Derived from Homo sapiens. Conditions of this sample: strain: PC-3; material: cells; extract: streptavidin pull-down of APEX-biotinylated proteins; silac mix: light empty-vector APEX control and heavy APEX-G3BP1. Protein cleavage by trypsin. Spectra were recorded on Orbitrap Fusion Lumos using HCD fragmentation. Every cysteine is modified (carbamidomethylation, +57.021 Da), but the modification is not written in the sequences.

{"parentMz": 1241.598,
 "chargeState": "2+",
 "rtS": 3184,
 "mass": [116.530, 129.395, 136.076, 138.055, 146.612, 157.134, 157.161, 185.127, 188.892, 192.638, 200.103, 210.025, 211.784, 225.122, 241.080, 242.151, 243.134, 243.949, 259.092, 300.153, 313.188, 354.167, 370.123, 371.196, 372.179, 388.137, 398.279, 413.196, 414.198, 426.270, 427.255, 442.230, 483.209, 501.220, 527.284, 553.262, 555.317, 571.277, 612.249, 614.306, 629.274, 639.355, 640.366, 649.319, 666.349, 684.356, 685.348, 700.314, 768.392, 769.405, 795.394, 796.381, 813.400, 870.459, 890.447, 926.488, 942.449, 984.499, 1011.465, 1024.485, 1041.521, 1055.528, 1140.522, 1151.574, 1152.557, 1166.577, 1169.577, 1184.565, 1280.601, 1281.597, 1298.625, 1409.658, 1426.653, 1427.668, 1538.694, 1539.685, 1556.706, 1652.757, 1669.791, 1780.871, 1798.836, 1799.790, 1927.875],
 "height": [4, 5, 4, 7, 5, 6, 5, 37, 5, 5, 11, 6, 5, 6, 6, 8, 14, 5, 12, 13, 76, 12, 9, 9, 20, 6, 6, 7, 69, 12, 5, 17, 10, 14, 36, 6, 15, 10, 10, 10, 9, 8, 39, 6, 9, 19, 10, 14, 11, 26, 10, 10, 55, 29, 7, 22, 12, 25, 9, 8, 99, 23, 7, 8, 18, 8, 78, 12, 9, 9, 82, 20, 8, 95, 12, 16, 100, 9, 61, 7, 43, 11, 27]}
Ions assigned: 300.153: y2, 414.198: y3, 527.284: y4, 640.366: y5, 769.405: y6, 870.459: y7, 984.499: y8, 1041.521: y9, 1169.577: y10, 1298.625: y11, 1427.668: y12, 1556.706: y13, 1669.791: y14, 1798.836: y15, 1927.875: y16, 185.127: b2, 313.188: b3, 426.270: b4, 555.317: b5, 684.356: b6, 813.400: b7, 926.488: b8, 1055.528: b9, 1184.565: b10, 1024.485: y9-NH3, 1151.574: y10-H2O, 1152.557: y10-NH3, 1280.601: y11-H2O, 1281.597: y11-NH3, 1409.658: y12-H2O, 1538.694: y13-H2O, 1539.685: y13-NH3, 1652.757: y14-NH3, 1140.522: y19-H2O^2, 666.349: b6-H2O, 795.394: b7-H2O, 796.381: b7-NH3, 157.134: a2, 398.279: a4, 200.103: internal-AQ, 225.122: internal-LE-H2O, 241.080: internal-EE-H2O, 242.151: internal-QL, 243.134: internal-LE, 259.092: internal-EE, 354.167: internal-LEE-H2O, 370.123: internal-EEE-H2O, 372.179: internal-LEE, 388.137: internal-EEE, 442.230: internal-AQLE, 501.220: internal-LEEE
Peptide matches:
1. IAQLEEELEEEQGNTELINDR[Label:13C(6)15N(4)] (99%)
PTMs: a heavy SILAC label on R21 | Elemental formula: C96[13C]6H166N24[15N]4O43 | Calculated mass: 2481.1746 Da | Explained intensity: 85% | Backbone bonds with an ion: 18 of 20 | Protein match: Myosin-9 (MYH9, P35579) | Position in protein: 1731-1751 | Organism: Homo sapiens | Order not shown by the fragments: I1-A2, D20-R21